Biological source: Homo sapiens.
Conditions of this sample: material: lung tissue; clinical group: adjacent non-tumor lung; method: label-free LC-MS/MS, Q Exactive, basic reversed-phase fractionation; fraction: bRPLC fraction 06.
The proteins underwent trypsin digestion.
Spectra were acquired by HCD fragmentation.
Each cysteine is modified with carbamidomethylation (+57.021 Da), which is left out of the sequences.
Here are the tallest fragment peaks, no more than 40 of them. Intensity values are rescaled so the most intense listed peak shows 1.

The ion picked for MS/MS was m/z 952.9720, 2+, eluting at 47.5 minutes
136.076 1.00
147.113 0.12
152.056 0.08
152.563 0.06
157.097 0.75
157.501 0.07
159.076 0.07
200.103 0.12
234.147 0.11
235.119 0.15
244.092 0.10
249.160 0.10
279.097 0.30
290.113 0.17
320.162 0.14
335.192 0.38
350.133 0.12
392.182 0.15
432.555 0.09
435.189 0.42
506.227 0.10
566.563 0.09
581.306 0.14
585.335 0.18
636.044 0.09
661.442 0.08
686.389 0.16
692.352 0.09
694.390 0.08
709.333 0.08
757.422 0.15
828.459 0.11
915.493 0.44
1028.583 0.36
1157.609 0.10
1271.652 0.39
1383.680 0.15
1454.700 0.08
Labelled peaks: 147.113 -> y1, 234.147 -> y2, 335.192 -> y3, 585.335 -> y5, 686.389 -> y6, 757.422 -> y7, 828.459 -> y8, 915.493 -> y9, 1028.583 -> y10, 1157.609 -> y11, 1271.652 -> y12, 157.097 -> b1, 320.162 -> b2, 435.189 -> b3, 506.227 -> b4, 159.076 -> SA internal, 200.103 -> AQ internal, 244.092 -> NE internal, 279.097 -> YD internal, 350.133 -> YDA internal, 136.076 -> immonium Y
Interpretation: [Carbamyl]-IYDAQNELSAATHLTSK (confidence 0.99)
Molecular formula: C81H129N23O30
Precursor error: +1.0 ppm
Intensity explained: 76%
Neutral mass: 1903.929 Da
Residues the ladder does not order: H13-L14